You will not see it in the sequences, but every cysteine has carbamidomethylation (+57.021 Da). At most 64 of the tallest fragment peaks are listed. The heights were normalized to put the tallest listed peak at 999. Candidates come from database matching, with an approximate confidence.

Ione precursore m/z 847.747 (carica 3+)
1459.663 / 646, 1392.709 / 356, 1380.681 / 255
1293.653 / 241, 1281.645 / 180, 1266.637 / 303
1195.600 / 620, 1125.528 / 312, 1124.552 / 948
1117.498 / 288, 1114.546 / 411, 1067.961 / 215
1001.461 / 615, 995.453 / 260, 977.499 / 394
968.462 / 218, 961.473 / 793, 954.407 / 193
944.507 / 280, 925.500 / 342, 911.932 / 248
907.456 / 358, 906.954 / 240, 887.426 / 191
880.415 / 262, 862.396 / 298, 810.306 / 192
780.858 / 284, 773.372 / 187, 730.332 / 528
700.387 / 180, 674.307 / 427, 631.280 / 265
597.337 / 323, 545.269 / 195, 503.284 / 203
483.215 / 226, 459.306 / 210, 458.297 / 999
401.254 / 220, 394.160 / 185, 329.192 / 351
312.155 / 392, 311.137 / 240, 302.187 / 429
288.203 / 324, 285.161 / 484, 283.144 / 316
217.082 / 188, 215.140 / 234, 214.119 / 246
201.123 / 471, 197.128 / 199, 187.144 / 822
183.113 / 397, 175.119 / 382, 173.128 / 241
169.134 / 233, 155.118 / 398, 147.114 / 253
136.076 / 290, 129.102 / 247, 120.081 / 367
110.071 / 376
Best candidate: VTEYLIVYTPTHEDGLEMQFR
Confidence: good, 90%
Formula: C115H173N27O36S; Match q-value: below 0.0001; Protein match: Tenascin (TNC, F1MRZ6); Position in protein: 649-669; Observed mass: 2540.219 Da
Annotation:
y_1 +R 175.119
y_8 995.453
y_10 2+ +HE 631.280
y_12 +PT 1459.663
y_12 2+ 730.332
y_13 2+ +T 780.858
y_14 2+ +Y 862.396
y_15 2+ +V 911.932
y_16 2+ +I 968.462
b_2 +VT 201.123
b_2-H2O 183.113
b_3-H2O 312.155
b_16-H2O 2+ 907.456
a_2 173.128
internal-TEY 394.160
immonium H 110.071
immonium F 120.081
immonium Y 136.076
Probable co-eluting peptide: ESVNAAFEMTLAEGVK (2+, m/z 848.41): y_1 147.114, b_2 217.082, y_5 503.284, y_9 977.499, y_11 1195.600, y_12 1266.637, y_13 1380.681

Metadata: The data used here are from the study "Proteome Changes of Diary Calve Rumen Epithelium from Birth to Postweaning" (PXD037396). This one is from Bos taurus. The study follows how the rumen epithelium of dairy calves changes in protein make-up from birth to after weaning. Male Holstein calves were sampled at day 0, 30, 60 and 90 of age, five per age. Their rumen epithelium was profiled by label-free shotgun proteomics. Sample details: strain: Holstein; material: rumen epithelium. The protease here was trypsin. Spectra were acquired by HCD fragmentation; the instrument was Q Exactive HF.